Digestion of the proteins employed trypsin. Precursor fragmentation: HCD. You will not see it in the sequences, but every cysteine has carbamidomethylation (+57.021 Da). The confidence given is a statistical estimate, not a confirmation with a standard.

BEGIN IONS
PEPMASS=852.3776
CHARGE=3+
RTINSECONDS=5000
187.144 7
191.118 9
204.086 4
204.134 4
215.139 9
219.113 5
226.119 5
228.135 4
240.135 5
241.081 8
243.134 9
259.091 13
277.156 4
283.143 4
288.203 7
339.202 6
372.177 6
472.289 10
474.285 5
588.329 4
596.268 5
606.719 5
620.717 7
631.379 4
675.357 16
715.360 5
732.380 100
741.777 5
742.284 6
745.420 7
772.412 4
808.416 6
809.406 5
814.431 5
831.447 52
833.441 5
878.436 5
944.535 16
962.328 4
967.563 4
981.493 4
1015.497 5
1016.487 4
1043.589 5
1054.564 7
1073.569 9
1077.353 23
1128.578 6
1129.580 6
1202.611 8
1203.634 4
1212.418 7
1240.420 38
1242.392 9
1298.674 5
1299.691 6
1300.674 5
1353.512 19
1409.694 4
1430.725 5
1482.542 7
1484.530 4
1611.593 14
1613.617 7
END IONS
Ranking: {"DACFEHSDDYLEELVGSNWLR": "99%"}
Theoretical neutral mass: 2554.1071 Da | Share of listed intensity explained: 68% | Bonds covered: 12 of 20 | Neutral mass: 2554.111 Da
Annotated peaks: [(288.203, "y2"), (474.285, "y3"), (588.329, "y4"), (675.357, "y5"), (732.380, "y6"), (831.447, "y7"), (944.535, "y8"), (1073.569, "y9"), (1202.611, "y10"), (962.328, "b8"), (1077.353, "b9"), (1240.420, "b10"), (620.717, "b10^2"), (1353.512, "b11"), (1482.542, "b12"), (741.777, "b12^2"), (1611.593, "b13"), (715.360, "y6-17"), (814.431, "y7-17"), (1298.674, "y11-17"), (1212.418, "a10"), (215.139, "int. LE-28"), (241.081, "int. EE-18"), (243.134, "int. LE"), (259.091, "int. EE"), (277.156, "int. YL"), (372.177, "int. LEE"), (742.284, "b12^2+i")]